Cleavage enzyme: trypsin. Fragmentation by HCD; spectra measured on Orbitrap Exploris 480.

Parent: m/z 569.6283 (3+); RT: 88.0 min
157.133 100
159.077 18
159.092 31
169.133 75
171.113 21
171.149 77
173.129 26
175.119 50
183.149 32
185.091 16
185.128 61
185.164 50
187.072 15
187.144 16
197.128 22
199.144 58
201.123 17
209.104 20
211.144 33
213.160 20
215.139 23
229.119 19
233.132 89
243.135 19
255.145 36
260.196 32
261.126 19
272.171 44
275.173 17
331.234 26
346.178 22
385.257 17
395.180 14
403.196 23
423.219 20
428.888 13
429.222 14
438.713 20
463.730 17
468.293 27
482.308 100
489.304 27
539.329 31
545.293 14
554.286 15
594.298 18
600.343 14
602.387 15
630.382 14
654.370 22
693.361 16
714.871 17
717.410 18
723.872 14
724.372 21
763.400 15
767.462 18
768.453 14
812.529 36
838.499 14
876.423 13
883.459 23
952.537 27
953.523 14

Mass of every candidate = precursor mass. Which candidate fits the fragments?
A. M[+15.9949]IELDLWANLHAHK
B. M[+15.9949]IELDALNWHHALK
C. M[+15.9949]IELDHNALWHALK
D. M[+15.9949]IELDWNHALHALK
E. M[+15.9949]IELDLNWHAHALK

Result: C, M[+15.9949]IELDHNALWHALK.

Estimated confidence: 0.99
Peak identities: 159.09 is imm W, 197.13 is b2-CH4SO, 233.13 is a2, 260.20 is y2, 261.13 is b2, 331.23 is y3, 395.18 is internal WHA, 468.29 is y4, 545.29 is y9++, 594.30 is y10-NH3++, 654.37 is y5, 714.87 is y12-H2O++, 723.87 is y12++, 724.37 is y12++ M+1, 767.46 is y6, 838.50 is y7, 876.42 is b8-CH4SO, 952.54 is y8